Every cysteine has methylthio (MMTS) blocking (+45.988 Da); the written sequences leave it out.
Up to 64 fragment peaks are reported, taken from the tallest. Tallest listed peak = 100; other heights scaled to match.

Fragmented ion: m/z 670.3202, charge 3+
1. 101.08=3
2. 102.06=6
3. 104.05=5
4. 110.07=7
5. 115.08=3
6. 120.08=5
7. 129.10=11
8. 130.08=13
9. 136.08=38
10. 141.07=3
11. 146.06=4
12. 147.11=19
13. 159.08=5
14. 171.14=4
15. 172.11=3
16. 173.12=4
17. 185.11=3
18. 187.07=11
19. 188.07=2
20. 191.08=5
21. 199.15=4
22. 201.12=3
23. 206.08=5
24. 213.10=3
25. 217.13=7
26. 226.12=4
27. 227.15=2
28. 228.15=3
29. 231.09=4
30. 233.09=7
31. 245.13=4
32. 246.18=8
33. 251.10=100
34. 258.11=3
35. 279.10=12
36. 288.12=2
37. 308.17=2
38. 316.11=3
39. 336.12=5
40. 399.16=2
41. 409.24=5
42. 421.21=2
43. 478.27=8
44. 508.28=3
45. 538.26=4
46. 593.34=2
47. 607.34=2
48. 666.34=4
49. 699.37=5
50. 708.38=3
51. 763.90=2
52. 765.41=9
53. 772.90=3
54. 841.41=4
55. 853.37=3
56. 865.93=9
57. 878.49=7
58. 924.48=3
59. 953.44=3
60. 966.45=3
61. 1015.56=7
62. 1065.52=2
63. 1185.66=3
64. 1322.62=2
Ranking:
1. DYGEETEGLHIVQEYVK	near certain
Modifications: none; Elemental formula: C89H133N21O32; Precursor error: -1.9 ppm; Intensity explained: 59%
Assigned peaks:
- Imm-E, 102.06
- Imm-H, 110.07
- y1-H2O, 129.10
- Imm-Y, 136.08
- y2, 246.18
- a2, 251.10
- b2, 279.10
- int TEG, 288.12
- int GLH, 308.17
- int GEE, 316.11
- b3, 336.12
- y3, 409.24
- y8(2+), 508.28
- y10(2+), 593.34
- y5, 666.34
- y12-H2O(2+), 699.37
- y12(2+), 708.38
- y13-H2O(2+), 763.90
- y6, 765.41
- y13(2+), 772.90
- y15(2+), 865.93
- y7, 878.49
- y8, 1015.56
- y10, 1185.66

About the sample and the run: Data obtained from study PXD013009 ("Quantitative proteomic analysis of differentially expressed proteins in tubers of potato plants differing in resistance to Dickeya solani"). Organism of origin: Solanum tuberosum. Recorded for this sample: material: tuber tissue. Cleavage enzyme: trypsin. The instrument in this experiment was Q Exactive.